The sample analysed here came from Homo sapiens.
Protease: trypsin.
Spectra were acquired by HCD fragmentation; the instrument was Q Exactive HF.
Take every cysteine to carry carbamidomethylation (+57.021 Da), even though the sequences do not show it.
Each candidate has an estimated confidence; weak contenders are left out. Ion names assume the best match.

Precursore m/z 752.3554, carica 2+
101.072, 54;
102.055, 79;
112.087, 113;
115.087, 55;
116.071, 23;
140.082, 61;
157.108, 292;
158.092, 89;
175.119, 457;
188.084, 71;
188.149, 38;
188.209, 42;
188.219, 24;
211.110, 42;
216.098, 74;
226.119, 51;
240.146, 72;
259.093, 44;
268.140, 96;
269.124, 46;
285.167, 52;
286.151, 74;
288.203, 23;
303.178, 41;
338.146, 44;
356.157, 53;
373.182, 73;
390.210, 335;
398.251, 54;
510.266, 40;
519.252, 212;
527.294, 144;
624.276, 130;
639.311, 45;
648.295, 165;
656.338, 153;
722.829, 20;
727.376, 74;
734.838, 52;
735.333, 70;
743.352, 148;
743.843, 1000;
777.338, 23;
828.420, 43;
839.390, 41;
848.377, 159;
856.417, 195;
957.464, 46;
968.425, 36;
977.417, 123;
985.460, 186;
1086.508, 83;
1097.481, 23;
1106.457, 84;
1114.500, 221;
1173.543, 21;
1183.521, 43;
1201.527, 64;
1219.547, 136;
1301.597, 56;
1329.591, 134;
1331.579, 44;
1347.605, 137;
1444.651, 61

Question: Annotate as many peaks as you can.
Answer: {"175.119": "y1", "303.178": "y2", "390.210": "y3", "519.252": "y4", "648.295": "y5", "777.338": "y6", "848.377": "y7", "977.417": "y8", "1106.457": "y9", "1219.547": "y10", "1347.605": "y11", "285.167": "b2", "398.251": "b3", "527.294": "b4", "656.338": "b5", "727.376": "b6", "856.417": "b7", "985.460": "b8", "1114.500": "b9", "1201.527": "b10", "1329.591": "b11", "157.108": "y1-18", "158.092": "y1-17", "286.151": "y2-17", "373.182": "y3-17", "268.140": "b2-17", "510.266": "b4-17", "639.311": "b5-17", "839.390": "b7-17", "968.425": "b8-17", "1097.481": "b9-17", "1183.521": "b10-18", "828.420": "a7", "957.464": "a8", "1086.508": "a9", "1173.543": "a10", "1301.597": "a11", "743.352": "parent-18^2", "743.843": "parent-17^2", "216.098": "int(SQ)", "259.093": "int(EE)", "101.072": "imm. Q", "102.055": "imm. E", "112.087": "imm. R-17"}

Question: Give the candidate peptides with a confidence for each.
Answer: RQLEEAEEESQR
How sure: high

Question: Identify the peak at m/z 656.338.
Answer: m/z 656.338 corresponds to b5, i.e. the first 5 residues (RQLEE), charge 1+.